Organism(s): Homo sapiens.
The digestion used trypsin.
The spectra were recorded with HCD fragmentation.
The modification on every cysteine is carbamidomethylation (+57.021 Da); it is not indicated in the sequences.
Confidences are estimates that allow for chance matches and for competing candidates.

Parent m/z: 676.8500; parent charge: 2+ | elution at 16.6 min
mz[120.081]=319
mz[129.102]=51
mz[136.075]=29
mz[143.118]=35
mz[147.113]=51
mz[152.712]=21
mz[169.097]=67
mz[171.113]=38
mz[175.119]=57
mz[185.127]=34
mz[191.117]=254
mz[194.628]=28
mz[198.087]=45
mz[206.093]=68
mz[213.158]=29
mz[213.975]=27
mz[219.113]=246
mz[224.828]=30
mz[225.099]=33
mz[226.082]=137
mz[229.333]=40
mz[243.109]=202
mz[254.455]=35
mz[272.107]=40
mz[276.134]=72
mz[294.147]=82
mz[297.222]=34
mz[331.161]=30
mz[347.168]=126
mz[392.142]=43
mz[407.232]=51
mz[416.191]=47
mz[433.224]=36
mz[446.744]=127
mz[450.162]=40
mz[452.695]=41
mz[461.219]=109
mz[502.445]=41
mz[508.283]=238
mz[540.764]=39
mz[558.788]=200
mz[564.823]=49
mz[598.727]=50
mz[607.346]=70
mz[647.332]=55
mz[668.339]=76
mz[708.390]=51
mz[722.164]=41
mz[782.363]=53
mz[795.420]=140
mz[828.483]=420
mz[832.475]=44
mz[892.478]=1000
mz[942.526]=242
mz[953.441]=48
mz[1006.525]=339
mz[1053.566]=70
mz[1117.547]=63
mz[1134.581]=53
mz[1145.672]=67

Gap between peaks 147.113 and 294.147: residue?
A residue mass of 147.035, that of methionine (M) with oxidation, matches the observed gap of 147.034.

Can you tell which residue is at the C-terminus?
K, lysine.

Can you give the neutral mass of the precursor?
Mass (neutral) 1351.685 Da, computed as (m/z − 1.00728) × 2.

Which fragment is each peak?
147.113 = y1 | 294.147 = y2 | 407.232 = y3 | 508.283 = y4 | 607.346 = y5 | 708.390 = y6 | 795.420 = y7 | 892.478 = y8 | 446.744 = y8 2+ | 1006.525 = y9 | 1134.581 = y10 | 219.113 = b2 | 347.168 = b3 | 461.219 = b4 | 129.102 = y1-H2O | 828.483 = y8-CH4SO | 942.526 = y9-CH4SO | 1117.547 = y10-NH3 | 558.788 = y10-H2O 2+ | 191.117 = a2 | 668.339 = prec-NH3 2+ | 243.109 = int QN | 276.134 = int FQ | 120.081 = imm. F

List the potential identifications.
AFQNPSTVTLM[Oxidation]K
Assignment confidence: confident, 99%